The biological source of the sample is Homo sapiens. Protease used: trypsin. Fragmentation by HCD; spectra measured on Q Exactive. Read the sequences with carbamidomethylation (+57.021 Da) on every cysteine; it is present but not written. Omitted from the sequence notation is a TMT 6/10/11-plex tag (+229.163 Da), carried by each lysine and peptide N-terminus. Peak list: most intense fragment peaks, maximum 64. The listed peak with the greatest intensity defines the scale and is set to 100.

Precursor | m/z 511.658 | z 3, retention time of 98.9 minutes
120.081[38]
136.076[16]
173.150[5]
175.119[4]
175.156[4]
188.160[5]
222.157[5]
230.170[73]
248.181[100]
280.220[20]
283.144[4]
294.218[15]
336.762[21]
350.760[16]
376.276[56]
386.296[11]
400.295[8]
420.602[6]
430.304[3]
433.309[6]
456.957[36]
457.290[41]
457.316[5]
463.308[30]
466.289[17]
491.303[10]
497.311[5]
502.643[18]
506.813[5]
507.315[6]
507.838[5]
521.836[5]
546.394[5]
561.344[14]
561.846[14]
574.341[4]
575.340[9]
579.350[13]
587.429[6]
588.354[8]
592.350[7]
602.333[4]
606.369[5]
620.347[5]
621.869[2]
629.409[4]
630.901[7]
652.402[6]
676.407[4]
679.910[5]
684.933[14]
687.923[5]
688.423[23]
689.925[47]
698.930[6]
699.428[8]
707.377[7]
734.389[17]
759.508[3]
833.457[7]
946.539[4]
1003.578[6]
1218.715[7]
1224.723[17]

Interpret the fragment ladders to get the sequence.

Precursor m/z 511.658, charge 3+, neutral mass 1531.952 Da.

y series, C-terminal end first, starting from the mass of water plus a proton (19.018):
y1 376.276: +357.258 = K(+229.16)
y2 491.303: +115.027 = D
y3 620.347: +129.044 = E
y4 734.389: +114.042 = N
y5 833.457: +99.068 = V
y6 946.539: +113.082 = L/I
Going from the last y ion to the whole peptide (MH+): 586.42 = K(+229.16) with the terminal +229.16

Matched to KLVNEDK, 1531.954 Da calc. These steps cannot tell L from I.

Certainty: confident, 99%
Fragment annotation: 230.170 intact tag, 294.218 b1(2+), 350.760 b2(2+), 376.276 y1, 400.295 b3(2+), 457.316 b4(2+), 491.303 y2, 521.836 b5(2+), 579.350 b6(2+), 587.429 b1, 602.333 y3-H2O, 620.347 y3, 734.389 y4, 833.457 y5, 946.539 y6